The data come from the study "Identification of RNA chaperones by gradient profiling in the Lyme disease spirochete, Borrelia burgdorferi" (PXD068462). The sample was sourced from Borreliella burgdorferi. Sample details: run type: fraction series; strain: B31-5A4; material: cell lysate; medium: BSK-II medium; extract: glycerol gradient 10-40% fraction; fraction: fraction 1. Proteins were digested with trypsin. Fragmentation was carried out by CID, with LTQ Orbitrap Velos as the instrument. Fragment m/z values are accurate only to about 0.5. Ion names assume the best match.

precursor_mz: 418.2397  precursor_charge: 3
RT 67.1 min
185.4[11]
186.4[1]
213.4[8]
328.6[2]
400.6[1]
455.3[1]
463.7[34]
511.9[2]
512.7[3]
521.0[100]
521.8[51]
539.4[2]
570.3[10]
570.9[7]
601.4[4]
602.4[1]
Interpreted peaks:
ion	m/z
y5	601.4
y8 2+	463.7
y9 2+	521.0
y10 2+	570.3
b2	213.4
b3	328.6
b5	539.4
y9-H2O 2+	511.9
a2	185.4
y5 iso1	602.4
Peptide matches: {"LVDPNIGLHFK": "confident, 99%"}
Elemental formula: C59H93N15O15
Calculated monoisotopic mass: 1251.6976 Da
Precursor error: -0.2 ppm
Protein match: Putative outer membrane protein BBA03 (BB_A03, Q44849)
Protein positions: 82-92
Precursor neutral mass: 1251.697 Da